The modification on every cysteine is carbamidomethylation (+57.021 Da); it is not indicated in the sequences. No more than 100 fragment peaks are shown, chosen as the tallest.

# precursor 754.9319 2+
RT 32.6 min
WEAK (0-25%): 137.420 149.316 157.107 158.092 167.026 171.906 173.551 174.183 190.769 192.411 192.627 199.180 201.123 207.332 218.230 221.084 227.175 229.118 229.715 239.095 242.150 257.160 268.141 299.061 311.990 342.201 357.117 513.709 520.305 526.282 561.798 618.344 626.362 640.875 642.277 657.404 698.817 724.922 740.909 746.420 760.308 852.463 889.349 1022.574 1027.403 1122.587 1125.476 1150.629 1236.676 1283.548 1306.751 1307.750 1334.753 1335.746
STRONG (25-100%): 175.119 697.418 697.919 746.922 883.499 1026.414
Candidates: {"DLLQRPEAQAIVR": "firm"}
PTMs: none
Calculated mass: 1507.8471 Da
Precursor mass error: +1.4 ppm
Share of listed intensity explained: 69%
Bonds covered: 10 of 12
Measured neutral mass: 1507.849 Da
Order not fixed by the main ion series: P6-E7, A8-Q9
Interpreted peaks: 697.92 -> y12²⁺+i, 697.42 -> y12²⁺, 883.50 -> y8, 175.12 -> y1, 746.92 -> prec-NH3²⁺+i, 229.12 -> b2, 746.42 -> prec-NH3²⁺, 201.12 -> a2, 657.40 -> y6, 1122.59 -> b10, 626.36 -> b5, 199.18 -> internal LL-CO, 1335.75 -> b12+i, 257.16 -> y2-NH3, 561.80 -> b10²⁺, 1150.63 -> y10-NH3, 1334.75 -> b12, 1307.75 -> a12+i, 242.15 -> internal LQ, 852.46 -> b7, 342.20 -> b3, 227.18 -> internal LL, 526.28 -> b9²⁺, 1306.75 -> a12, 158.09 -> y1-NH3, 640.88 -> y11²⁺, 1022.57 -> y9-NH3, 520.31 -> y9²⁺, 618.34 -> b11²⁺, 157.11 -> y1-H2O

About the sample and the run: Protease for the digest: trypsin. For these measurements the instrument was Orbitrap Fusion.